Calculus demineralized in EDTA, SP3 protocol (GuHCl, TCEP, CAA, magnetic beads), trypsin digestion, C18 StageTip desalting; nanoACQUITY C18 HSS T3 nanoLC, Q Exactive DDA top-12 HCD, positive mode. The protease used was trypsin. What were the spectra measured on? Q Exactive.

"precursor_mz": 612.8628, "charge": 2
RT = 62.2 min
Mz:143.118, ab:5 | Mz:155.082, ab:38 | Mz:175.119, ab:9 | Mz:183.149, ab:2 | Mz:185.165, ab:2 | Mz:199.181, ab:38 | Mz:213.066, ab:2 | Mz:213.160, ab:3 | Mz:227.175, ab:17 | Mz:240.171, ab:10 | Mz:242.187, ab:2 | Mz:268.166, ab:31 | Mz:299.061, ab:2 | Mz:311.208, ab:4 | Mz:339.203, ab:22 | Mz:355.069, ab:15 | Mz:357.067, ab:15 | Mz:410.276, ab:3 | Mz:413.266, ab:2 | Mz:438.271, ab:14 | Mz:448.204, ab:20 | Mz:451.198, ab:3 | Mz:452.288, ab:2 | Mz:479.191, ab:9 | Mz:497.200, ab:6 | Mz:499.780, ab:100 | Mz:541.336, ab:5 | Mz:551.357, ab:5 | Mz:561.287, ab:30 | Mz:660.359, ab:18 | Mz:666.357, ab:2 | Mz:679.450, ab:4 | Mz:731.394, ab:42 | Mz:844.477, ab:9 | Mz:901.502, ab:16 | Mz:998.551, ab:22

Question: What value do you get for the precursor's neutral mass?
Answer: 1223.711 Da = 2 × (m/z − 1.00728).

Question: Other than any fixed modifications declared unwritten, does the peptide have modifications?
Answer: Yes, the peptide has deamidation on N12.

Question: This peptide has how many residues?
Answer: Length: 12 residues.

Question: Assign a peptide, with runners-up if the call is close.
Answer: ILPGIAVLKEGN(+0.98)
ID confidence: confident

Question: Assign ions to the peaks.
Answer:
ion	m/z
internal-PG	155.082
internal-VL-CO	185.165
a2	199.181
internal-VL	213.160
b2	227.175
internal-LK	242.187
internal-LPG	268.166
internal-PGIA	339.203
internal-PGIAV	438.271
y4	448.204
y10 2+	499.780
internal-PGIAVL	551.357
y5	561.287
y6	660.359
y7	731.394
y8	844.477
y9	901.502
y10	998.551

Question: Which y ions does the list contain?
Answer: y4, y5, y6, y7, y8, y9 and y10.

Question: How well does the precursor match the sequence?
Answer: The theoretical m/z is 612.8635, which gives an error of -1.2 ppm.

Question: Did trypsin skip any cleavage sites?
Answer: Yes; the enzyme missed 1, after K9.

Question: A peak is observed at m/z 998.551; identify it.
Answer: Ion: y10. m/z: 998.551. Corresponds to the last 10 residues (PGIAVLKEGN), charge 1+.